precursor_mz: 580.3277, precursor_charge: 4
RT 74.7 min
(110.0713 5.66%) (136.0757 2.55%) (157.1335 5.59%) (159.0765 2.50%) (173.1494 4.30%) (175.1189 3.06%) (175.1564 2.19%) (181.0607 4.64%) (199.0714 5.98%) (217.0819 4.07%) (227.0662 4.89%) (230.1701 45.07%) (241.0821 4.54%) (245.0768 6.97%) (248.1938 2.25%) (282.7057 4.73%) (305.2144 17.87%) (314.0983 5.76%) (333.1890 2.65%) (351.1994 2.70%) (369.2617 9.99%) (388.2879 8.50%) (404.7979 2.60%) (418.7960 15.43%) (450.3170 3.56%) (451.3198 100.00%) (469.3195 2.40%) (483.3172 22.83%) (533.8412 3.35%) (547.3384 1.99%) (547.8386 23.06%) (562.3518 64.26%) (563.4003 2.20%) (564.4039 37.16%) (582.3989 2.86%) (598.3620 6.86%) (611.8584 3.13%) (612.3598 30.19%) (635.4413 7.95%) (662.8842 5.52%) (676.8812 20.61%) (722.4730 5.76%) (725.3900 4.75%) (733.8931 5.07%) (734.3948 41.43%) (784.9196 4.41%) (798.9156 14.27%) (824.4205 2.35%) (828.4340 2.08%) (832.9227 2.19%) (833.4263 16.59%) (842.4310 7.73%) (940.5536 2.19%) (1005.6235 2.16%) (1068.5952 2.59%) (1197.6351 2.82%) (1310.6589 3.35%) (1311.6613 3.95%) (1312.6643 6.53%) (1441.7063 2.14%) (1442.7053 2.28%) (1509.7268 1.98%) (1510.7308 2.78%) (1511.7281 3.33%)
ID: [TMTpro]-K[TMTpro]VEEEEDESALK[TMTpro] [99%]
PTMs: a TMTpro tag on the N-terminus, a TMTpro tag on K1 and a TMTpro tag on K12; Precursor error: -0.8 ppm; Matched intensity: 62%; Backbone bonds with an ion: 11 of 11; Source protein: DNA replication licensing factor MCM6 (MCM6, Q14566); Measured neutral mass: 2317.282 Da; Order not shown by the fragments: none
Interpreted peaks:
* 451.3198 = y1
* 564.4039 = y2
* 282.7057 = y2 2+
* 635.4413 = y3
* 722.4730 = y4
* 369.2617 = b1 2+
* 418.7960 = b2 2+
* 483.3172 = b3 2+
* 547.8386 = b4 2+
* 612.3598 = b5 2+
* 676.8812 = b6 2+
* 734.3948 = b7 2+
* 798.9156 = b8 2+
* 842.4310 = b9 2+
* 725.3900 = b7-H2O 2+
* 833.4263 = b9-H2O 2+
* 159.0765 = int SA
* 199.0714 = int ES-H2O
* 217.0819 = int ES
* 227.0662 = int ED-H2O
* 245.0768 = int ED
* 305.2144 = tag ion

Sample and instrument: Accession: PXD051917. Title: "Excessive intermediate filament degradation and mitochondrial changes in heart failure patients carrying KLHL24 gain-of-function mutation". Derived from Homo sapiens. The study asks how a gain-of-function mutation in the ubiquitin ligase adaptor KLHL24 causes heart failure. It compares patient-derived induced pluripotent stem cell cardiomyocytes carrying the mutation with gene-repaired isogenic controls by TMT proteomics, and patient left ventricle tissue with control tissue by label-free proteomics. Proteolysis was carried out with trypsin. Mass spectrometer: Orbitrap Exploris 480. Fragmentation method: HCD.